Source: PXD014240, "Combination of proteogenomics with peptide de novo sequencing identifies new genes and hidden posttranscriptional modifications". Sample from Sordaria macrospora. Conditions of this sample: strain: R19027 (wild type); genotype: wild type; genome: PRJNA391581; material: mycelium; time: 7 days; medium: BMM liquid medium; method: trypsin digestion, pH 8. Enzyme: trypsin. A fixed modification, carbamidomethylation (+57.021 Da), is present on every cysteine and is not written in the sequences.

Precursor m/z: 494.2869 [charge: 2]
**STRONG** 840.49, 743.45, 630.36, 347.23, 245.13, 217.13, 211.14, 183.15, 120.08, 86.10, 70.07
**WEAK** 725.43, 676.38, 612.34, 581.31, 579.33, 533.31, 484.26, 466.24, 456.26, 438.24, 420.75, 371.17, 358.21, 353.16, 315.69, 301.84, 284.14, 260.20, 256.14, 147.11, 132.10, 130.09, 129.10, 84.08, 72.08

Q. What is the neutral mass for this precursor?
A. 986.559 Da. Working: subtract the proton mass 1.00728 from the m/z, then multiply by 2.

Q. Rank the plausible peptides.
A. FPLPWSIK
Reliability: near certain, 99%

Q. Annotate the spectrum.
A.
imm P	70.07
imm K-NH3	84.08
imm L/I	86.10
imm F	120.08
y1-H2O+	129.10
y1-NH3+	130.09
y1+	147.11
int PL-CO	183.15
int PL	211.14
a2+	217.13
b2+	245.13
int PW-CO	256.14
y2+	260.20
int PW	284.14
y5++	315.69
y3+	347.23
int PWS-H2O	353.16
b3+	358.21
int PWS	371.17
y7++	420.75
int LPWS	484.26
y4+	533.31
int PLPWS	581.31
y5-H2O+	612.34
y5+	630.36
y6-H2O+	725.43
y6+	743.45
y7+	840.49

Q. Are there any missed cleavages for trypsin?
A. Zero.

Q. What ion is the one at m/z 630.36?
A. For m/z 630.36, the assignment is y5+: the last 5 residues (PWSIK), charge 1+.

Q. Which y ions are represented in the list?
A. y1, y2, y3, y4, y5, y6 and y7.